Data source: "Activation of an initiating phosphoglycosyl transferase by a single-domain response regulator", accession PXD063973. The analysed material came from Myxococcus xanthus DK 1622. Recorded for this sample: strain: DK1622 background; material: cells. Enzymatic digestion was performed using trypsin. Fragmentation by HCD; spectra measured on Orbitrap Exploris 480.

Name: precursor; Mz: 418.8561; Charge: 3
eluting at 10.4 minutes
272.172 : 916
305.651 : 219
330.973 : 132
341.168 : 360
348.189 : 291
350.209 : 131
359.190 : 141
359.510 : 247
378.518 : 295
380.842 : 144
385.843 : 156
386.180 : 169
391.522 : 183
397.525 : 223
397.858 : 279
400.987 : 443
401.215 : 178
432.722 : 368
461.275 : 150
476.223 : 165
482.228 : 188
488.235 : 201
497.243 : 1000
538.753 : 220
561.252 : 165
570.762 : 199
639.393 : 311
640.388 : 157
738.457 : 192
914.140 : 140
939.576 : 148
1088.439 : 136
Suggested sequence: GGM(+15.99)EFARDEAR
Assignment confidence: 90%
Alternative assignments: none
Formula: C50H79N17O19S; Calculated monoisotopic mass: 1253.5459 Da; Order not fixed by the main ion series: A6-R11
Peak annotations: y8++ at 497.243, y7++ at 432.722, parent-CH4SO+++ iso1 at 397.858, parent-CH4SO+++ at 397.525, y8-H2O++ at 488.235, y9++ at 570.762, y9+++ at 380.842, y6++ at 359.190